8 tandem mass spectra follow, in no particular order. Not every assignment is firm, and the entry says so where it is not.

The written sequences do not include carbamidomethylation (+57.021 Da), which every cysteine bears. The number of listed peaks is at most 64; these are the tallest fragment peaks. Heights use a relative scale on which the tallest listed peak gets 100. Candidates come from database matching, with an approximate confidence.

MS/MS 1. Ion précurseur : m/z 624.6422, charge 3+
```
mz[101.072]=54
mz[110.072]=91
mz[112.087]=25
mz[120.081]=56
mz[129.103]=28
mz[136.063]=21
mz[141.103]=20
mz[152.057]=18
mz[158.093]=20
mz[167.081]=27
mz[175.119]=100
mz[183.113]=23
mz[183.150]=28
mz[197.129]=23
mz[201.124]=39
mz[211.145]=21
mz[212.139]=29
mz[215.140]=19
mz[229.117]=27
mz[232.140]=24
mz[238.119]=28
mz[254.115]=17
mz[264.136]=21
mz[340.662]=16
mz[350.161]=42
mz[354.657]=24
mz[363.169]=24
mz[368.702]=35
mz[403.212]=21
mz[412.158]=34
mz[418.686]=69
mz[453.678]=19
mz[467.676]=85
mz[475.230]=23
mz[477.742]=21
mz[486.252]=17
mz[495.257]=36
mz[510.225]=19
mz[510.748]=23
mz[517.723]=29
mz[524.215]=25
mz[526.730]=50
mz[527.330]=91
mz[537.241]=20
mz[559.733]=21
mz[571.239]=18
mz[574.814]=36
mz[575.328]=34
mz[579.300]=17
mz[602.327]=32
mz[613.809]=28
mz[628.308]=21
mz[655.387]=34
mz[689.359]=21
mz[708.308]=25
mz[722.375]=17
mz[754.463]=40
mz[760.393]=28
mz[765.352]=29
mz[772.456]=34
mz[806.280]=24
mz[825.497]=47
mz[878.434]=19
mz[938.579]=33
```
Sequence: RS[Phospho]SEEHQLAVQPIAAR - toss-up; else RSS[Phospho]EEHQLAVQPIAAR - toss-up
Same sequence; the site is what is uncertain.
Fragment assignments (first sequence): 101.07 -> immonium Q | 110.07 -> immonium H | 112.09 -> immonium R-NH3 | 158.09 -> y1-NH3 | 175.12 -> y1 | 354.66 -> b6-H3PO4²⁺ | 418.69 -> b7-H3PO4²⁺ | 467.68 -> b7²⁺ | 475.23 -> b8-H3PO4²⁺ | 510.75 -> b9-H3PO4²⁺ | 524.22 -> b8²⁺ | 527.33 -> y5 | 559.73 -> b9²⁺ | 571.24 -> b5-H3PO4 | 655.39 -> y6 | 708.31 -> b6-H3PO4 | 722.38 -> y13-H2O²⁺ | 754.46 -> y7 | 806.28 -> b6 | 825.50 -> y8 | 938.58 -> y9

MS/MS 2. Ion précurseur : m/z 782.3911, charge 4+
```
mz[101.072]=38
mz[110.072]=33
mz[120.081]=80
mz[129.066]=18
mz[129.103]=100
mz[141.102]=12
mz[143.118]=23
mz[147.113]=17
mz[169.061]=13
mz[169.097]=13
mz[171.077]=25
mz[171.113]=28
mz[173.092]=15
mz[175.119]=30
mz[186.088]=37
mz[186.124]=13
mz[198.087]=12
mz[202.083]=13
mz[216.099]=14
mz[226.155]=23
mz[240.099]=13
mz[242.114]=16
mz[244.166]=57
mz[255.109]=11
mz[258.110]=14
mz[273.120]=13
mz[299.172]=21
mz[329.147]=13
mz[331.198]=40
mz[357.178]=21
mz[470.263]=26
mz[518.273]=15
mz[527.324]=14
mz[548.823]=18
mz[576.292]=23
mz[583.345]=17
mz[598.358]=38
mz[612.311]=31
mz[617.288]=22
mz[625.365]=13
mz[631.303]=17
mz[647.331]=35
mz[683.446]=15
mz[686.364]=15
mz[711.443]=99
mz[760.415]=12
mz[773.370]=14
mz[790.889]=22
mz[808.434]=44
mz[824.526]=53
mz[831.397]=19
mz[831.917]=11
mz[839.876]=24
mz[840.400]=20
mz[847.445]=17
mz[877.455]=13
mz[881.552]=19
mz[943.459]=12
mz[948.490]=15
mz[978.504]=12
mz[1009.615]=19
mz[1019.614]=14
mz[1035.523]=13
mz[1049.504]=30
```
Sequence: KLAPNTPPSLFQPAPSHIT[Phospho]PPHTPTEDR - long shot; else KLAPNTPPSLFQPAPS[Phospho]HITPPHTPTEDR - long shot; else KLAPNTPPS[Phospho]LFQPAPSHITPPHTPTEDR - long shot
Same sequence; the site is what is uncertain.
Fragment assignments (first sequence): 101.07 -> immonium Q | 110.07 -> immonium H | 120.08 -> immonium F | 175.12 -> y1 | 273.12 -> y2-NH3 | 617.29 -> y5 | 625.37 -> b6 | 1049.50 -> y9

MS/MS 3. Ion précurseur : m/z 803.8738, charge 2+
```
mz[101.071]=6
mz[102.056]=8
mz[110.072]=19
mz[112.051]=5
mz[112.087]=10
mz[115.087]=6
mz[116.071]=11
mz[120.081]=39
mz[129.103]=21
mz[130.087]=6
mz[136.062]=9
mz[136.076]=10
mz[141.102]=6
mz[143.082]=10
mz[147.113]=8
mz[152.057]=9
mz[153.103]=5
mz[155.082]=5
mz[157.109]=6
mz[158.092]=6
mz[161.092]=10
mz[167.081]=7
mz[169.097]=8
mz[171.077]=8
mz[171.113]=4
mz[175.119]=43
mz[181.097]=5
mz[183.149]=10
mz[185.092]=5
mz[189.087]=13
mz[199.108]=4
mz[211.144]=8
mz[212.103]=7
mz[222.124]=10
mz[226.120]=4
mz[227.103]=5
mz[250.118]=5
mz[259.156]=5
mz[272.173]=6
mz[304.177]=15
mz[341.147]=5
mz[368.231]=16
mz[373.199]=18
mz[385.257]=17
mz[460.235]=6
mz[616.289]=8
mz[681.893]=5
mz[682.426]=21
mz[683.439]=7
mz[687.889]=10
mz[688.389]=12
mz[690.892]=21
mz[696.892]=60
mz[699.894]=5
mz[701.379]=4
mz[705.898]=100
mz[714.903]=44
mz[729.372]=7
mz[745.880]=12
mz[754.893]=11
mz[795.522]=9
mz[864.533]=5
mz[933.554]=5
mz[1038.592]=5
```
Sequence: RFS[Phospho]SSS[Phospho]LPSLPLR - likely; else RFS[Phospho]SS[Phospho]SLPSLPLR - long shot
Same sequence; the site is what is uncertain.
Fragment assignments (first sequence): 112.09 -> immonium R-NH3 | 120.08 -> immonium F | 157.11 -> y1-H2O | 158.09 -> y1-NH3 | 175.12 -> y1 | 304.18 -> b2 | 368.23 -> y3-NH3 | 373.20 -> b3-H3PO4 | 385.26 -> y3 | 460.24 -> b4-H3PO4 | 682.43 -> y6 | 754.89 -> prec-H3PO4²⁺ | 864.53 -> y8-H3PO4 | 1038.59 -> y10-H3PO4

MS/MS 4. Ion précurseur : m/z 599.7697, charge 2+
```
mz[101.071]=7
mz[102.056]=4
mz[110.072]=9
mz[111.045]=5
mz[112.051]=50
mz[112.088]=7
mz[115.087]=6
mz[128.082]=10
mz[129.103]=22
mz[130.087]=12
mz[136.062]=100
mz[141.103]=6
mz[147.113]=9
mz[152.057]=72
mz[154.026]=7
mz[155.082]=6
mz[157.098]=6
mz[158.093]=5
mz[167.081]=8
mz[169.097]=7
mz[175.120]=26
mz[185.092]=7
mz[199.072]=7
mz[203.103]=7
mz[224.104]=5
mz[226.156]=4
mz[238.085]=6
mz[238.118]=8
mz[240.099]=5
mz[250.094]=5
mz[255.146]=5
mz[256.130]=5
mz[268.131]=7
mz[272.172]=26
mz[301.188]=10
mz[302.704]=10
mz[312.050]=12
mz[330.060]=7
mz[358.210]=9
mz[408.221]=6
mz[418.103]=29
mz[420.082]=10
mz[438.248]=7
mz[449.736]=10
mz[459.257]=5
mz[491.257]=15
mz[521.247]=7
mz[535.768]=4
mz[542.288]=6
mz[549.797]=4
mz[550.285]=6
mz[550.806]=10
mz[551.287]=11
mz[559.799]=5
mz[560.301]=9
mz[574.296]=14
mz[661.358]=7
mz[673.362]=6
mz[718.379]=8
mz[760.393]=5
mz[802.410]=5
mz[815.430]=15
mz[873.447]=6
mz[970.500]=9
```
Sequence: TTT[Phospho]PGTTTGPGK - near certain
Fragment assignments: 129.10 -> y1-H2O | 130.09 -> y1-NH3 | 147.11 -> y1 | 185.09 -> b2-H2O | 203.10 -> b2 | 301.19 -> y3 | 358.21 -> y4 | 408.22 -> y9²⁺ | 449.74 -> y10-H3PO4²⁺ | 459.26 -> y5 | 542.29 -> y6-H2O | 560.30 -> y6 | 661.36 -> y7 | 718.38 -> y8 | 815.43 -> y9

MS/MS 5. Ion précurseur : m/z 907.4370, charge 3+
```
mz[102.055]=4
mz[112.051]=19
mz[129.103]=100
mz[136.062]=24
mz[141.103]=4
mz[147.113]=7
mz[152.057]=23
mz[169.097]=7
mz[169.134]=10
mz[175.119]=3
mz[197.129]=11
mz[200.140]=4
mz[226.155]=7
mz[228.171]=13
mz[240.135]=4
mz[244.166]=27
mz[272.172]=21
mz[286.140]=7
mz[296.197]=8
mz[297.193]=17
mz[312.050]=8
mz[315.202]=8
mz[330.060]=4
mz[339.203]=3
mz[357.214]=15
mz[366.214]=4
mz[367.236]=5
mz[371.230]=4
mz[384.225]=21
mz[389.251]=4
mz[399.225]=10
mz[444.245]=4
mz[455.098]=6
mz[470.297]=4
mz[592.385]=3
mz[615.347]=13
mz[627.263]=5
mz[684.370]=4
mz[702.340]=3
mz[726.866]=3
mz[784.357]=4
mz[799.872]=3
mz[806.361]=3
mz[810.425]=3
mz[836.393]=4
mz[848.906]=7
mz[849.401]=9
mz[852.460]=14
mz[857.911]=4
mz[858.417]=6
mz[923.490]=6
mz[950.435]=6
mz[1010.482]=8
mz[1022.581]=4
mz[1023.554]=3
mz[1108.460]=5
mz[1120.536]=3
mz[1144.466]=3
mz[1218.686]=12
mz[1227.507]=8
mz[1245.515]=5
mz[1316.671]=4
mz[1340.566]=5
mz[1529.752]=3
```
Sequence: KTAT[Phospho]PAEEAEPAKPVVAPAS[Phospho]PENKK - likely; else KT[Phospho]ATPAEEAEPAKPVVAPAS[Phospho]PENKK - long shot
Same sequence; the site is what is uncertain.
Fragment assignments (first sequence): 102.06 -> immonium E | 129.10 -> y1-H2O | 147.11 -> y1 | 384.23 -> b4-H3PO4 | 389.25 -> y3 | 615.35 -> y5 | 684.37 -> y6-H3PO4 | 852.46 -> y8-H3PO4 | 923.49 -> y9-H3PO4 | 950.44 -> y8 | 1010.48 -> b10-H3PO4 | 1108.46 -> b10 | 1120.54 -> y10 | 1218.69 -> y12-H3PO4 | 1316.67 -> y12

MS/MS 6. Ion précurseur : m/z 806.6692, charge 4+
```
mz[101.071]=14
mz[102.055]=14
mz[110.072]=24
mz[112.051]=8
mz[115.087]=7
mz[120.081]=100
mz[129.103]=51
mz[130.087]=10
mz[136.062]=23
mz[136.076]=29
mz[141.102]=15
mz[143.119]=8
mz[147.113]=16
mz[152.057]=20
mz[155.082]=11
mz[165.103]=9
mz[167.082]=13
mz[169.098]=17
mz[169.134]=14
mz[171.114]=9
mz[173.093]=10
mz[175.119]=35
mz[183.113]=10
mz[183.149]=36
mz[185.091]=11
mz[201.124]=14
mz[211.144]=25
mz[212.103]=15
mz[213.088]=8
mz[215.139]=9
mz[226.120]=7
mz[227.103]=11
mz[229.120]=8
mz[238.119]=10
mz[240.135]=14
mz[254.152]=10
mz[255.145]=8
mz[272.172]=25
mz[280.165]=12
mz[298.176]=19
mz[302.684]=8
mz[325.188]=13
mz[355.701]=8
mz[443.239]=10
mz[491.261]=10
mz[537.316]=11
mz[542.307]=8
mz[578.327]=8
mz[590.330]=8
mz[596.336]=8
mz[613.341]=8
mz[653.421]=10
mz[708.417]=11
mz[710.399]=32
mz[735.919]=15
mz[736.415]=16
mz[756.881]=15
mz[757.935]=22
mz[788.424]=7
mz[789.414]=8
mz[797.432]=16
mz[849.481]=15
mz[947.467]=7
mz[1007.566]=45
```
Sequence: VAT[Phospho]PNISALPLS[Phospho]PGSPGIVTAIPLSPAVGNPR - long shot; else VAT[Phospho]PNISALPLSPGS[Phospho]PGIVTAIPLSPAVGNPR - long shot; else VATPNIS[Phospho]ALPLS[Phospho]PGSPGIVTAIPLSPAVGNPR - long shot; else VATPNIS[Phospho]ALPLSPGS[Phospho]PGIVTAIPLSPAVGNPR - long shot
Same sequence; the site is what is uncertain.
Fragment assignments (first sequence): 143.12 -> a2 | 171.11 -> b2 | 175.12 -> y1 | 254.15 -> b3-H3PO4 | 255.15 -> y2-NH3 | 272.17 -> y2 | 280.17 -> PLS-H2O internal | 298.18 -> PLS internal | 325.19 -> PNI internal | 355.70 -> y7²⁺ | 443.24 -> y4 | 542.31 -> y5 | 578.33 -> b6-H3PO4 | 596.34 -> y12²⁺ | 613.34 -> y6 | 710.40 -> y7 | 797.43 -> y8 | 849.48 -> b9-H3PO4 | 947.47 -> b9 | 1007.57 -> y10

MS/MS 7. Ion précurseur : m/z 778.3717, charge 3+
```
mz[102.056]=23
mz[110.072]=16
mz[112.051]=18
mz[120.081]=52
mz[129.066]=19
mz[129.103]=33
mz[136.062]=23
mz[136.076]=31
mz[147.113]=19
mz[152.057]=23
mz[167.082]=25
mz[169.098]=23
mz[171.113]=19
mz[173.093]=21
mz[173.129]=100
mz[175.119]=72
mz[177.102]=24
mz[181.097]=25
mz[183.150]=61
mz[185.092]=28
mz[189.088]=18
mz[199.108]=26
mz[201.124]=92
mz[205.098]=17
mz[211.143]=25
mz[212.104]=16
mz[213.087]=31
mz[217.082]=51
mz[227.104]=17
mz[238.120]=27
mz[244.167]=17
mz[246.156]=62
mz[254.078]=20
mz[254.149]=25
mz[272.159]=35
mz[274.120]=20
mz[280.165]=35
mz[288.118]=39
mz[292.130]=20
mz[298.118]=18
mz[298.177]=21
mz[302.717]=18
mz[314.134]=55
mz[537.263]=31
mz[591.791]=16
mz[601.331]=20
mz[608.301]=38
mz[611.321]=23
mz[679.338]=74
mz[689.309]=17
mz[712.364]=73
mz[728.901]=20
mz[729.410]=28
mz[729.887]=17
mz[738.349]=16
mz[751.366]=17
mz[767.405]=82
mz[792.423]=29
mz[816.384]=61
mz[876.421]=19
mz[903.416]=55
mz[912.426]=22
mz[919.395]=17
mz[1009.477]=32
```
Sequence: SIATPLSANPTS[Phospho]PISPTQEDAR - likely
Fragment assignments: 102.06 -> immonium E | 173.13 -> a2 | 175.12 -> y1 | 181.10 -> y3²⁺ | 201.12 -> b2 | 244.17 -> a3 | 246.16 -> y2 | 254.15 -> b3-H2O | 272.16 -> b3 | 280.17 -> PLS-H2O internal | 298.18 -> PLS internal | 591.79 -> y11-H3PO4²⁺ | 816.38 -> y7 | 903.42 -> y8

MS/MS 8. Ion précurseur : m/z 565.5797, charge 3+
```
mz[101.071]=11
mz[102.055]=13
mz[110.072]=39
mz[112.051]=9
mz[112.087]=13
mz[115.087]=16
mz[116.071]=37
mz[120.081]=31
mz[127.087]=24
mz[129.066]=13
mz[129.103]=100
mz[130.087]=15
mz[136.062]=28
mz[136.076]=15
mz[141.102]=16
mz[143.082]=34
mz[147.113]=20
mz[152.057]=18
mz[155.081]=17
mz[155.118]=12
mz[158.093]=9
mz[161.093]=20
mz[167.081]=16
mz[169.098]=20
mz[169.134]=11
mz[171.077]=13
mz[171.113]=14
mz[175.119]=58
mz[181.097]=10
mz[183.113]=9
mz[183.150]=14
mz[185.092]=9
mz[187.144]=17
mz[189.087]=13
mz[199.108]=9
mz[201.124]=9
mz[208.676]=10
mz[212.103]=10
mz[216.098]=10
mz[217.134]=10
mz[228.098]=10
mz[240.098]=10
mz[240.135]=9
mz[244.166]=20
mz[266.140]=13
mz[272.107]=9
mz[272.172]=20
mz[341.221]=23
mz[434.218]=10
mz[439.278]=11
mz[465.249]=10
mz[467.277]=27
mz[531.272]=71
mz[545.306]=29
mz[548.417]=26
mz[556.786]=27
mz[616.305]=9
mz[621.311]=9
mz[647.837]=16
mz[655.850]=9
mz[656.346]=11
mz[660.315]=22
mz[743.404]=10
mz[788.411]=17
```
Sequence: STSS[Phospho]AS[Phospho]LLKEPAGMR - long shot; else STS[Phospho]S[Phospho]ASLLKEPAGMR - long shot; else STS[Phospho]SAS[Phospho]LLKEPAGMR - long shot; else S[Phospho]TSS[Phospho]ASLLKEPAGMR - long shot
Same sequence; the site is what is uncertain.
Fragment assignments (first sequence): 102.06 -> immonium E | 112.09 -> immonium R-NH3 | 158.09 -> y1-NH3 | 161.09 -> a2 | 171.08 -> b2-H2O | 175.12 -> y1 | 189.09 -> b2 | 266.14 -> y5²⁺ | 434.22 -> y4 | 531.27 -> y5 | 660.32 -> y6 | 788.41 -> y7

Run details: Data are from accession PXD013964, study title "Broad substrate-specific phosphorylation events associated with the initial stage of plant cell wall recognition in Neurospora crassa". The sample derives from Neurospora crassa. The enzyme used for digestion was trypsin. MS instrument: Q Exactive.